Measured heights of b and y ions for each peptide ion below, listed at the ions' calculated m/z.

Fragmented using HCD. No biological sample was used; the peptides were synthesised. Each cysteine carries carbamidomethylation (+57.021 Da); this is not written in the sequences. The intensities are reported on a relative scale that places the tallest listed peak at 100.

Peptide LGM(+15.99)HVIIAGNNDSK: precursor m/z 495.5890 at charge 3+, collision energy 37
1030.553 3 y10
931.484 9 y9
818.400 22 y8
780.444 4 b7
705.316 75 y7
667.360 52 b6
634.279 66 y6
584.309 2 y11++
577.258 14 y5
554.276 100 b5
463.215 21 y4
455.207 40 b4
349.172 18 y3
334.183 4 b6++
318.148 6 b3
277.641 10 b5++
234.145 51 y2
228.107 4 b4++
171.113 4 b2
147.113 11 y1

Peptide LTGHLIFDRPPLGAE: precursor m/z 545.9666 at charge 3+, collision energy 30
1227.673 2 y11
1114.589 3 y10
1053.584 3 b9
1001.505 7 y9
897.483 5 b8
854.437 12 y8
782.456 2 b7
761.904 5 y14++
744.920 35 b14++
739.410 2 y7
711.380 2 y13++
709.401 73 b13++
682.870 2 y12++
680.890 17 b12++
635.388 13 b6
624.348 10 b11++
583.309 6 y6
575.822 19 b10++
527.296 9 b9++
522.303 30 b5
409.219 25 b4
276.119 5 y3
219.098 21 y2
215.139 4 b2
148.060 100 y1

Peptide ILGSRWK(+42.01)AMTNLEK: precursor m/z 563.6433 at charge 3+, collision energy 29
806.408 2 y7
788.419 41 y13++
735.371 2 y6
731.877 100 y12++
703.366 3 y11++
604.330 2 y5
389.239 2 y3
276.155 2 y2
227.175 9 b2
147.113 4 y1

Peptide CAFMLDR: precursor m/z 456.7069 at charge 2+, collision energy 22
752.376 12 y6
681.339 100 y5
534.270 39 y4
510.184 3 b4
403.230 19 y3
379.143 22 b3
341.173 4 y5++
290.146 7 y2
232.075 42 b2
175.119 5 y1

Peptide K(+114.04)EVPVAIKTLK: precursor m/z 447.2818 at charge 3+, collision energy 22
869.582 26 y8
851.499 14 b7
772.529 15 y7
738.414 32 b6
673.461 100 y6
667.377 43 b5
602.424 45 y5
597.366 17 b10++
568.309 44 b4
549.350 13 y10++
540.824 11 b9++
489.340 34 y4
484.829 37 y9++
471.256 68 b3
435.295 74 y8++
372.188 24 b2
369.711 7 b6++
361.245 16 y3
337.234 28 y6++
301.715 14 y5++
284.658 25 b4++
260.197 3 y2
245.173 3 y4++
147.113 23 y1

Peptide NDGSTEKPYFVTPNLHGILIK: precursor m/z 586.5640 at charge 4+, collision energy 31
1351.810 4 y12
1204.741 4 y11
1105.673 14 y10
1042.526 4 b19++
1004.625 67 y9
929.442 4 b17++
907.572 6 y8
870.514 4 y15++
806.466 20 y14++
793.529 10 y7
705.393 13 y19+++
686.386 5 y18+++
680.445 25 y6
657.375 7 y17+++
602.874 7 y11++
580.678 4 y15+++
553.340 46 y10++
543.386 22 y5
537.980 5 y14+++
502.816 100 y9++
397.268 9 y7++
373.281 5 y3
340.726 8 y6++
287.099 6 b3
260.197 17 y2
230.077 46 b2
187.144 4 y3++
147.113 42 y1

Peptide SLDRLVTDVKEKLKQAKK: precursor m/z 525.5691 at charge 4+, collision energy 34
972.620 10 y8
900.479 70 b8
877.512 10 b15++
785.452 10 b7
708.433 59 y12++
692.893 6 b12++
684.404 30 b6
671.412 24 y17+++
657.909 25 y11++
651.721 24 b17+++
633.718 87 y16+++
609.023 8 b16+++
595.375 8 y15+++
585.336 70 b5
550.861 44 y9++
543.342 6 y14+++
542.658 10 b14+++
500.277 5 b9++
486.814 21 y8++
474.303 6 y4
472.624 17 y12+++
472.251 27 b4
400.599 71 y10+++
342.706 10 b6++
301.703 6 y5++
293.171 5 b5++
275.208 10 y2
201.123 41 b2
147.113 100 y1

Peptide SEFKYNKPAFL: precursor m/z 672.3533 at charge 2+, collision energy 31
1212.605 2 b10
1127.625 17 y9
1065.536 15 b9
994.499 3 b8
980.556 35 y8
897.446 20 b7
852.461 75 y7
769.352 18 b6
689.398 28 y6
655.309 35 b5
628.837 4 y10++
606.806 11 b10++
575.355 28 y5
564.316 49 y9++
533.272 7 b9++
497.753 3 b8++
492.245 10 b4
490.782 29 y8++
449.227 2 b7++
447.260 80 y4
364.150 17 b3
350.207 4 y3
279.170 57 y2
217.082 100 b2
132.102 6 y1

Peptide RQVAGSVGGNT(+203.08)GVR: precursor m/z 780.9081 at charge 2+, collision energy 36
1404.708 84 y13
1386.697 36 b13
1276.649 65 y12
1177.581 56 y11
1106.544 33 y10
962.490 10 y8
926.480 11 b10
863.422 27 y7
455.272 8 b4
285.167 14 b2
175.119 100 y1

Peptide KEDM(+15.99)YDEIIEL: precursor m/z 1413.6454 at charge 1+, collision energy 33
1153.508 24 b9
1040.424 67 b8
927.340 82 b7
798.297 100 b6
683.271 46 b5
520.207 19 b4
373.172 53 b3
258.145 18 b2

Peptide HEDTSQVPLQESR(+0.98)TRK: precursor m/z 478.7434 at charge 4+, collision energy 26
905.480 4 y7
797.342 6 b7
777.421 2 y6
698.274 34 b6
607.846 9 y10++
570.215 6 b5
558.312 100 y9++
509.786 5 y8++
483.183 4 b4
453.244 4 y7++
399.175 1 b7++
372.544 22 y9+++
349.641 2 b6++
147.113 4 y1

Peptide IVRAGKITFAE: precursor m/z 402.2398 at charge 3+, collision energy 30
839.546 2 b8
738.498 9 b7
625.414 23 b6
546.314 17 y10++
529.329 4 b10++
497.319 6 b5
496.780 2 y9++
493.811 11 b9++
440.298 2 b4
420.277 7 b8++
369.753 5 b7++
369.261 8 b3
313.211 4 b6++
219.098 18 y2
213.160 6 b2
148.060 100 y1

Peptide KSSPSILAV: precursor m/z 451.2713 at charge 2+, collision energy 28
784.456 39 b8
713.419 76 b7
600.335 100 b6
599.376 2 y6
487.251 10 b5
392.732 3 b8++
357.213 11 b7++
303.166 3 b3
302.207 4 y3
300.671 3 b6++
189.123 55 y2
118.086 44 y1

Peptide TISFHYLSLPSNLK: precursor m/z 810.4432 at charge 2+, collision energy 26
1473.774 8 b13
1405.747 21 y12
1360.690 8 b12
1171.647 33 y10
1062.562 35 b9
1034.588 49 y9
949.478 16 b8
871.525 47 y8
862.446 24 b7
758.441 32 y7
749.362 27 b6
703.377 58 y12++
671.409 25 y6
659.861 11 y11++
586.327 40 y10++
558.325 100 y5
302.171 17 b3
260.197 11 y2
215.139 26 b2
147.113 24 y1